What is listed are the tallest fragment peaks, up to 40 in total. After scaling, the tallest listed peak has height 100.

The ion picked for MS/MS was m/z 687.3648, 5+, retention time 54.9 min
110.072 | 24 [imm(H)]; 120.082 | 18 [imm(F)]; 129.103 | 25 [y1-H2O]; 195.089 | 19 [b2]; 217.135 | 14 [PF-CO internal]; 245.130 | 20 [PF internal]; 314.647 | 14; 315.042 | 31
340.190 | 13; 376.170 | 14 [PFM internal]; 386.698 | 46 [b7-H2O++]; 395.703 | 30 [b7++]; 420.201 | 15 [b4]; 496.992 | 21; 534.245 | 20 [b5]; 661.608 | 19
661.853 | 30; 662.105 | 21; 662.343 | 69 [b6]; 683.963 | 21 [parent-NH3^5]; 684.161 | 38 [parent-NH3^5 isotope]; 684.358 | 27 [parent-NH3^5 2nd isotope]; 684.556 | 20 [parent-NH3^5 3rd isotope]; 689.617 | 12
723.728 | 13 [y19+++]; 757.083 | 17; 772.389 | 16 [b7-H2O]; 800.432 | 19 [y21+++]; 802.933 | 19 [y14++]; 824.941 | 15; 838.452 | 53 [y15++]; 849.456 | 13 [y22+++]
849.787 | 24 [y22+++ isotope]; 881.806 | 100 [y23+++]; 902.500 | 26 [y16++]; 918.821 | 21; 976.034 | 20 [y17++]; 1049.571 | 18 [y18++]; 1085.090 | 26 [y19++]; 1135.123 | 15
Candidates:
1. HGPQNKQPFMVAFFKATEVHFRSIRSTGSK - probable, 90%
Calculated monoisotopic mass: 3431.7673 Da
Precursor error: +5.9 ppm
Taxon: Homo sapiens

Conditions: This one is from Homo sapiens. Digestion of the proteins employed trypsin. MS2 fragmentation method: HCD.